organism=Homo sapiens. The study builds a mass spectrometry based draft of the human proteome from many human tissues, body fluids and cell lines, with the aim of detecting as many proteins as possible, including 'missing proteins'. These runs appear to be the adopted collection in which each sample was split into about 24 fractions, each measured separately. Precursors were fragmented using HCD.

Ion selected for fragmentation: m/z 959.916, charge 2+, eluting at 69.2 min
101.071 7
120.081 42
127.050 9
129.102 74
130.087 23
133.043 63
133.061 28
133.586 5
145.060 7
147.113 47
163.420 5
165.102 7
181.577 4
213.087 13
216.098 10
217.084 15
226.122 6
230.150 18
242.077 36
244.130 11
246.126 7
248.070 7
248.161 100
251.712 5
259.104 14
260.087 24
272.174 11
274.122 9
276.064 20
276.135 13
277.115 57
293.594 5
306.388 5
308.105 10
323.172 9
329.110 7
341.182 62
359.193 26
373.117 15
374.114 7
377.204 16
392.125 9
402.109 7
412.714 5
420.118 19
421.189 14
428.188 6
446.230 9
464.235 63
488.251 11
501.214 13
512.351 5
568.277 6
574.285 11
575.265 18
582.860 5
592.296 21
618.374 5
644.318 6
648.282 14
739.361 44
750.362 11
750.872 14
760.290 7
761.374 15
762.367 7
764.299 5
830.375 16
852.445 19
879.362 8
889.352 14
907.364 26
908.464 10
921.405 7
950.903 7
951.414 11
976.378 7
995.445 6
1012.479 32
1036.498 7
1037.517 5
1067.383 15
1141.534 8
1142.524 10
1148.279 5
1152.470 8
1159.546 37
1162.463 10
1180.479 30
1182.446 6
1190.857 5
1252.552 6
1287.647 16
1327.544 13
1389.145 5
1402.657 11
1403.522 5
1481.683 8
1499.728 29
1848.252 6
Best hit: GSDC[Carbamidomethyl]PDKFC[Carbamidomethyl]LFQSETK
Match confidence: confident, 99%
Modifications: carbamidomethylation on C4 and carbamidomethylation on C9
Elemental formula: C81H123N21O29S2
Theoretical neutral mass: 1917.8237 Da
Matched intensity: 80%
Protein match: Lactotransferrin (LTF, P02788)
Organism: Homo sapiens
Measured neutral mass: 1917.817 Da
Order not shown by the fragments: G1-S2
Peak identities:
imm Q	101.071
imm F	120.081
b2-H2O+	127.050
y1-H2O+	129.102
y1-NH3+	130.087
imm C(cam)	133.043
b2+	145.060
y1+	147.113
internal-PD	213.087
internal-QS	216.098
internal-SE	217.084
y2-H2O+	230.150
b3-H2O+	242.077
internal-DK	244.130
internal-C[Carbamidomethyl]L-CO	246.126
internal-DC[Carbamidomethyl]-CO	248.070
y2+	248.161
b3+	260.087
internal-C[Carbamidomethyl]L	274.122
internal-DC[Carbamidomethyl]	276.064
internal-FQ	276.135
internal-FC[Carbamidomethyl]	308.105
internal-PDK	341.182
y3-H2O+	359.193
internal-DC[Carbamidomethyl]P	373.117
y3+	377.204
a4+	392.125
b4-H2O+	402.109
b4+	420.118
internal-FC[Carbamidomethyl]L	421.189
y4-H2O+	446.230
y4+	464.235
internal-PDKF	488.251
internal-C[Carbamidomethyl]PDK	501.214
y5-H2O+	574.285
y5-NH3+	575.265
y5+	592.296
y10++	644.318
internal-PDKFC[Carbamidomethyl]	648.282
y6+	739.361
y12++	750.362
b7+	760.290
y13++	830.375
y7+	852.445
y14-NH3++	879.362
b8-H2O+	889.352
b8+	907.364
prec-H2O++	950.903
prec-NH3++	951.414
y8-NH3+	995.445
y8+	1012.479
b9+	1067.383
y9-H2O+	1141.534
y9-NH3+	1142.524
y9+	1159.546
b10-H2O+	1162.463
b10+	1180.479
y10+	1287.647
b11+	1327.544
y11+	1402.657
y12-H2O+	1481.683
y12+	1499.728